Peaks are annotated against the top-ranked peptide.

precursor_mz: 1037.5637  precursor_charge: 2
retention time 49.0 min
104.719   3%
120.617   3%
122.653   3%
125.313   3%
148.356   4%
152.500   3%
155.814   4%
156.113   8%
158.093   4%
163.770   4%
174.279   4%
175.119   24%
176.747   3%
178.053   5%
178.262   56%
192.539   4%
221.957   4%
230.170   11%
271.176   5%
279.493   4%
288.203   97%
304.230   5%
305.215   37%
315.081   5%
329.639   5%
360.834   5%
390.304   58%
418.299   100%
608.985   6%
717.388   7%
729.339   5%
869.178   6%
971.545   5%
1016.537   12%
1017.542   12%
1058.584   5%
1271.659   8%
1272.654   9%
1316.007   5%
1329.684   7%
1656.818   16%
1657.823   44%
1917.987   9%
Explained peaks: y1-NH3 = 158.093 | y1 = 175.119 | y2-NH3 = 271.176 | y2 = 288.203 | cleaved tag = 305.215 | a1 = 390.304 | b1 = 418.299 | y7 = 717.388 | b8 = 971.545 | y10 = 1016.537 | y10 iso1 = 1017.542 | b9 = 1058.584 | y13 = 1271.659 | y13 iso1 = 1272.654 | y18 = 1656.818
Rank 1: (+304.21)-LPSGSGPASPTTGSAVDIR
Confidence: very likely
PTMs: a TMTpro tag on the N-terminus; Molecular formula: C82[13C]7H149N23[15N]2O31; Monoisotopic mass: 2073.1027 Da; Error: +4.9 ppm; Protein: AHNAK nucleoprotein (Ahnak, E9Q616); Location: 209-227; Observed mass: 2073.113 Da; Residues the ladder does not order: P2-G6, P7-A8, P10-T12, G13-D17

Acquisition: Material from Mus musculus was analysed. The sample: material: heart. The digest was prepared with trypsin. Instrument and fragmentation method: Orbitrap Fusion Lumos, HCD.